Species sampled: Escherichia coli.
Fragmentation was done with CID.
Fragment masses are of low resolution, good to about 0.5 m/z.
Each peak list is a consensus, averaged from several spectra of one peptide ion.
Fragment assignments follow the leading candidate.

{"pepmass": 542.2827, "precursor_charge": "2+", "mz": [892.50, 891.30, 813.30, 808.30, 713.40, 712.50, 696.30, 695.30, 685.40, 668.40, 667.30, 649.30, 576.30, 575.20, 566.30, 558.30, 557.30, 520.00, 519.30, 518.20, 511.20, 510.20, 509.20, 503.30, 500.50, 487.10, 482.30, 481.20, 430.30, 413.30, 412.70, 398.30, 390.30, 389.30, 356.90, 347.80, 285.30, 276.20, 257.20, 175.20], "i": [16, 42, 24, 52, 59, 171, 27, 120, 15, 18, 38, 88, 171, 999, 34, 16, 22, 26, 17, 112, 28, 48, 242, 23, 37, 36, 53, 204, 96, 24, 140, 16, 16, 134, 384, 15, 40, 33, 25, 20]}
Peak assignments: 175.20 (y1 +R) | 276.20 (y2 +T) | 389.30 (y3 +L) | 518.20 (y4 +E) | 575.20 (y5 +G) | 712.50 (y6 +H) | 356.90 (y6^2) | 430.30 (y7^2 +F) | 509.20 (b4) | 566.30 (b5 +G) | 695.30 (b6 +E) | 808.30 (b7 +L) | 557.30 (y5-H2O) | 891.30 (b8-H2O) | 481.20 (a4) | 667.30 (a6) | 390.30 (y3+i) | 510.20 (b4+i) | 519.30 (y4+i) | 576.30 (y5+i) | 696.30 (b6+i) | 713.40 (y6+i)
Match: Q[Gln->pyro-Glu]LFHGELTR
Match probability: 99%
PTMs: cyclisation to pyroglutamate on Q1; Chemical formula: C49H74N14O14; Monoisotopic mass: 1082.5509 Da; Intensity explained: 83%; Protein's organism: Escherichia coli